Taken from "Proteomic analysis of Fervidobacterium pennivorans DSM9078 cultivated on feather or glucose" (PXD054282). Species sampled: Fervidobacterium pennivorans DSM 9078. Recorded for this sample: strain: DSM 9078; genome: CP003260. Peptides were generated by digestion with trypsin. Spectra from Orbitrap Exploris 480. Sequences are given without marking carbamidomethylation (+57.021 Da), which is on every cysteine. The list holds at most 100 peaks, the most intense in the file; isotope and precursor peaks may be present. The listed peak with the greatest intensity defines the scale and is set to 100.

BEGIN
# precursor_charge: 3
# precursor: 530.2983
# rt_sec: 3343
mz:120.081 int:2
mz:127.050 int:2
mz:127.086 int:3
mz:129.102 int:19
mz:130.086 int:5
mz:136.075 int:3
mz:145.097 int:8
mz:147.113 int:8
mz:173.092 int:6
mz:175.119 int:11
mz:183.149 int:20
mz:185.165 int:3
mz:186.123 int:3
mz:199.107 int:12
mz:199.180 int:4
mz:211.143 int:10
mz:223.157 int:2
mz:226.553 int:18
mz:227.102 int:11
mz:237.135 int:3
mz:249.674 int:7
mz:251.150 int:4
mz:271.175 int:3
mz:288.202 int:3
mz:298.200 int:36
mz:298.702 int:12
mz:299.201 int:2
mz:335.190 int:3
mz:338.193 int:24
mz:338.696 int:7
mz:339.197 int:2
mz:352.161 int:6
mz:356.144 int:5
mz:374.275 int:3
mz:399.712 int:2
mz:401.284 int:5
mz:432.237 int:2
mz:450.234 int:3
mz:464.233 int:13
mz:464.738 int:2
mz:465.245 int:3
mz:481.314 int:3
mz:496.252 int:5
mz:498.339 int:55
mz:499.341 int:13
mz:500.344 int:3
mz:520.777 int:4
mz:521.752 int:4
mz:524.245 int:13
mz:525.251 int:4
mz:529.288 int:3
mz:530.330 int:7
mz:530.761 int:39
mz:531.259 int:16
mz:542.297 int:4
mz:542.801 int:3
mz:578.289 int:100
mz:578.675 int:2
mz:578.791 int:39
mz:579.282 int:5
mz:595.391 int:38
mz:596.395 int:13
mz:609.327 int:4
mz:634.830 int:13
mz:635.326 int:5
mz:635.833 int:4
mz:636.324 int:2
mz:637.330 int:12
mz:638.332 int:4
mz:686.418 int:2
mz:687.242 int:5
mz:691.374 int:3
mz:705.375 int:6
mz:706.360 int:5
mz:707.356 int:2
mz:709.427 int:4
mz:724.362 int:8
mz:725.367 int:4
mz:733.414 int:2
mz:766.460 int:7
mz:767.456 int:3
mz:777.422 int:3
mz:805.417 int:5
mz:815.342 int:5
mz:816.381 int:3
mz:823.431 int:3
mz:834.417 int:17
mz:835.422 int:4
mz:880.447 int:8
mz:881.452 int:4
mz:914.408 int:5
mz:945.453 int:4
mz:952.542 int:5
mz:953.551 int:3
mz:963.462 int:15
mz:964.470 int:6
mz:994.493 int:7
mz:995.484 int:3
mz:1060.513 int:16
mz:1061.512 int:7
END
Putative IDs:
  ATDVHISVGNPPIIR	confident
Backbone bonds with an ion: 11 of 14 | Protein's organism: Fervidobacterium pennivorans | Precursor neutral mass: 1587.873 Da
Assigned peaks:
498.339 y4
595.391 y5
298.200 y5^2
524.245 b5
596.395 y5 13C
499.341 y4 13C
298.702 y5^2 13C
637.330 b6
175.119 y1
145.097 a2
880.447 b9
724.362 b7
249.674 y4^2
994.493 b10
766.460 y7
173.092 b2
352.161 int. DVH
401.284 y3
805.417 b8-H2O
496.252 a5
725.367 b7 13C
881.452 b9 13C
525.251 b5 13C
709.427 y6
638.332 b6 13C
823.431 b8
465.245 int. DVHI
288.202 y2
500.344 y4 13C2
271.175 y2-NH3
481.314 y4-NH3
299.201 y5^2 13C2